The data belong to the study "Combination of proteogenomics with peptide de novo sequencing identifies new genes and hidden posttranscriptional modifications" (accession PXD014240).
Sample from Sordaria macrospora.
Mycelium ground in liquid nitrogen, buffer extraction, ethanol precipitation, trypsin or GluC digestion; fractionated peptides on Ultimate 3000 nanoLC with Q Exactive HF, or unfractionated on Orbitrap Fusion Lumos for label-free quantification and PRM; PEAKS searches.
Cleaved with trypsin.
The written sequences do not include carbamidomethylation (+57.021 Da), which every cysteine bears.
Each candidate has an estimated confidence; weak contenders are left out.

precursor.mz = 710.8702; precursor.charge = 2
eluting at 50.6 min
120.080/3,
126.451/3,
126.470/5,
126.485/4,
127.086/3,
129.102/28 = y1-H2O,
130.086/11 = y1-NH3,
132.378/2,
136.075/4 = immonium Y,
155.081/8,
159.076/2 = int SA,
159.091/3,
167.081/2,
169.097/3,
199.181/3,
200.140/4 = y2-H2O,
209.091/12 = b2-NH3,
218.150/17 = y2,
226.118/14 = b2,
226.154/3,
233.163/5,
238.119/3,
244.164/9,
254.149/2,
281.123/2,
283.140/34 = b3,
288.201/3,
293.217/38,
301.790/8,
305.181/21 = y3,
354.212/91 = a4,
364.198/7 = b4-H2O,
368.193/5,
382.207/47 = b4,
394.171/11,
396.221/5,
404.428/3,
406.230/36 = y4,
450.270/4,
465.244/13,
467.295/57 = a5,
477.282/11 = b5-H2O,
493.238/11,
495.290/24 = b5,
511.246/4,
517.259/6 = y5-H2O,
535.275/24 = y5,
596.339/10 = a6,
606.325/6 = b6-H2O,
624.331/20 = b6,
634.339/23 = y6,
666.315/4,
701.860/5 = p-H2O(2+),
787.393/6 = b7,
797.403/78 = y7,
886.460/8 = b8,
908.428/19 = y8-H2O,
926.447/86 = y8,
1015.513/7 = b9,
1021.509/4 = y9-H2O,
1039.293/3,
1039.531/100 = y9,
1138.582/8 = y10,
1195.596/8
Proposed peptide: KN[Ammonia-loss]GVLEYVETSAK (prob. 0.55); alternatively none of these (prob. 0.45)
Measured neutral mass: 1419.726 Da